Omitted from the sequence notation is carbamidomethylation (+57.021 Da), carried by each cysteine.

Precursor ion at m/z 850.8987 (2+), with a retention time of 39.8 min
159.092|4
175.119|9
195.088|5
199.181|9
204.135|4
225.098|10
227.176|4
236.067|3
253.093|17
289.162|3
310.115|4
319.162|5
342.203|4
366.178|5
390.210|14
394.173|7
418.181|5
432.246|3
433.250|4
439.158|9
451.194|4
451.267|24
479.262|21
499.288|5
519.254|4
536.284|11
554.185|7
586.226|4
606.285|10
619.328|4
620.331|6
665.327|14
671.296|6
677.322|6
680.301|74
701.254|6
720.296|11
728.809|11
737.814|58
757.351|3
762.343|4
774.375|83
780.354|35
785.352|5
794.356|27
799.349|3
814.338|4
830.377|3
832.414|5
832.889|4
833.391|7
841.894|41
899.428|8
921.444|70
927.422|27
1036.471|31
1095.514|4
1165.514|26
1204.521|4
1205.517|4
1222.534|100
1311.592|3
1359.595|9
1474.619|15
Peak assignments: 175.119 y1 +R | 289.162 y2 +N | 390.210 y3 +T | 519.254 y4 +E | 606.285 y5 +S | 677.322 y6 +A | 774.375 y7 +P | 921.444 y8 +F | 1036.471 y9 +D | 1165.514 y10 +E | 1222.534 y11 +G | 1359.595 y12 +H | 680.301 y12(2+) | 1474.619 y13 +D | 737.814 y13(2+) | 794.356 y14(2+) +L | 227.176 b2 +IL | 342.203 b3 +D | 479.262 b4 +H | 536.284 b5 +G | 665.327 b6 +E | 780.354 b7 +D | 927.422 b8 +F | 1095.514 b10 +PA | 1311.592 b12 +SE | 757.351 y7-NH3 | 1204.521 y11-H2O | 1205.517 y11-NH3 | 671.296 y12-H2O(2+) | 728.809 y13-H2O(2+) | 785.352 y14-H2O(2+) | 762.343 b7-H2O | 199.181 a2 | 451.267 a4 | 899.428 a8 | 841.894 precursor-H2O(2+) | 195.088 HG internal | 225.098 DH-CO internal | 253.093 DH internal | 310.115 DHG internal | 366.178 LDH internal | 439.158 DHGE internal
ID: ILDHGEDFPASETNR
ID confidence: 99%
Modifications: none; Backbone bonds with an ion: 14 of 14; Source protein: Endoplasmic reticulum resident protein 29 (Erp29, G3H284); Protein positions: 209-223; Taxon: Cricetulus griseus; Observed mass: 1699.783 Da; Order not fixed by the main ion series: none

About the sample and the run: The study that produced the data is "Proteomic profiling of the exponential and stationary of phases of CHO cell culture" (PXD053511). The sample material stems from Cricetulus griseus. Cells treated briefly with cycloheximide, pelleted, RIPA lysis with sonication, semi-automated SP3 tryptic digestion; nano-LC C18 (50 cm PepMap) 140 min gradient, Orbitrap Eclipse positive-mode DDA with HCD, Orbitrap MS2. The proteins had been digested by trypsin. Acquisition: HCD on Orbitrap Eclipse.